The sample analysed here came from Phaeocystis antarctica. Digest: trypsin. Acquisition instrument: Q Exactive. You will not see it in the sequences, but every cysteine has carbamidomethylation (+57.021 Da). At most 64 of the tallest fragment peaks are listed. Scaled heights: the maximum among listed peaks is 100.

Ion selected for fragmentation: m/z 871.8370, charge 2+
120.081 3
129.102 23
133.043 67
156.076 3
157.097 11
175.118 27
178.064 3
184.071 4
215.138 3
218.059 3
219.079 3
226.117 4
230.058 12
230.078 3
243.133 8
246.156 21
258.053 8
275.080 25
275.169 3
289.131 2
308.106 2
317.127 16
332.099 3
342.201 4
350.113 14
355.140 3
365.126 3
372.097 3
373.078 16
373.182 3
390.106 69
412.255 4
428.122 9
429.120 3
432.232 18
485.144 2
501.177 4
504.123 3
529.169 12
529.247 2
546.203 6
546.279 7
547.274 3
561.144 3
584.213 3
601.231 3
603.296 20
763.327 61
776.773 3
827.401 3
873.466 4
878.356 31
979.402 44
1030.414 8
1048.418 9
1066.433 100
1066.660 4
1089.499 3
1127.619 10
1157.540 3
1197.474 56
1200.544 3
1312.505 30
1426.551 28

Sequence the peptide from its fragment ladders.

The precursor at m/z 871.8370, charge 2+, has a neutral mass of 1741.659 Da.

The y-ion series, read from the C-terminus, with a start of 19.018 (water plus a proton):
y1 175.118: +156.100 = R
y2 246.156: +71.038 = A
y3 432.232: +186.076 = W
y4 546.279: +114.047 = N
y5 603.296: +57.017 = G
y6 763.327: +160.031 = C(+57.02)
y7 878.356: +115.029 = D
y8 979.402: +101.046 = T
y9 1066.433: +87.031 = S
y10 1197.474: +131.041 = M
y11 1312.505: +115.031 = D
y12 1426.551: +114.046 = N
Mass difference, last y ion to MH+: 316.12 = a gap (could be C(+57.02) + R, in either order)

Reading from the N-terminal end, the b series starts at a proton (1.007):
b(n) 157.097: +156.090 = a gap (could be R, or G + V, in either order)
b(n) 317.127: +160.030 = C(+57.02)

Sequence with mass gaps: <gap 156.090>CNDMSTDCGNWAR.

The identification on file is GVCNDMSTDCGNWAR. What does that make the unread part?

Gap 156.090 -> GV (156.090)
Total: 1741.661 Da calculated, 1741.659 Da from the precursor.

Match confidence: 99%
Peak labels:
m/z 175.118: y1
m/z 246.156: y2
m/z 432.232: y3
m/z 546.279: y4
m/z 603.296: y5
m/z 763.327: y6
m/z 878.356: y7
m/z 979.402: y8
m/z 1066.433: y9
m/z 1197.474: y10
m/z 1312.505: y11
m/z 1426.551: y12
m/z 157.097: b2
m/z 317.127: b3
m/z 529.247: y4-NH3
m/z 1048.418: y9-H2O
m/z 529.169: b5-NH3
m/z 129.102: a2
m/z 289.131: a3
m/z 218.059: int(CG)
m/z 219.079: int(MS)
m/z 230.078: int(ND)
m/z 275.080: int(CN)
m/z 332.099: int(CGN)
m/z 390.106: int(CND)
m/z 133.043: imm. C(cam)